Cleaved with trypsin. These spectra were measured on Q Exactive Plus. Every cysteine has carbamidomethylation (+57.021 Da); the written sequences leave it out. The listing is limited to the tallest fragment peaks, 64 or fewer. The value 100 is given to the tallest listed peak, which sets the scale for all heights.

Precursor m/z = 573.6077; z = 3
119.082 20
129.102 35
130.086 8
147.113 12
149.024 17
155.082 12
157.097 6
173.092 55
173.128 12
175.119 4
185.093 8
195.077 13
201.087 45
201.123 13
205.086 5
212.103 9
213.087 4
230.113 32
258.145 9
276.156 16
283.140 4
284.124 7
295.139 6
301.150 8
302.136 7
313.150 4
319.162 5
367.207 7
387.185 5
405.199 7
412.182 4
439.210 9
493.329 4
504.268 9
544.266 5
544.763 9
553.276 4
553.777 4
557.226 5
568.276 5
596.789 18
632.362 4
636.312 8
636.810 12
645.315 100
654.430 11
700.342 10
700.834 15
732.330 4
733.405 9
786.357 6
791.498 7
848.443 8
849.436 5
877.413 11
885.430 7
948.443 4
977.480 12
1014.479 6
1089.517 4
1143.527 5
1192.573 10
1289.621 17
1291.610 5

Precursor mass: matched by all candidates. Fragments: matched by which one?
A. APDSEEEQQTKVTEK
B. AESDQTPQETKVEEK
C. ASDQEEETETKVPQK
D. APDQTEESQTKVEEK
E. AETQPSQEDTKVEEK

The answer is E. How many b and y ions does each candidate match? 3 for A, 8 for B, 1 for C, 9 for D and 16 for E.

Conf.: 99%
Peak assignments: y1-H2O at 129.102, y1-NH3 at 130.086, y1 at 147.113, internal PS-CO at 157.097, a2 at 173.092, internal PS at 185.093, b2 at 201.087, internal TQ-H2O at 212.103, internal TQ at 230.113, y2-H2O at 258.145, y2 at 276.156, b3-H2O at 284.124, internal QPS-H2O at 295.139, b3 at 302.136, internal QPS at 313.150, y6^2 at 367.207, y3-H2O at 387.185, y3 at 405.199, b4-H2O at 412.182, y4 at 504.268, y9-H2O^2 at 544.266, y9-NH3^2 at 544.763, y9^2 at 553.276, y9^2 iso1 at 553.777, internal PSQED at 557.226, y10^2 at 596.789, y5 at 632.362, y11-H2O^2 at 636.312, y11-NH3^2 at 636.810, y11^2 at 645.315, y12-H2O^2 at 700.342, y12-NH3^2 at 700.834, y6 at 733.405, y7 at 848.443, y8 at 977.480, y10 at 1192.573, y11 at 1289.621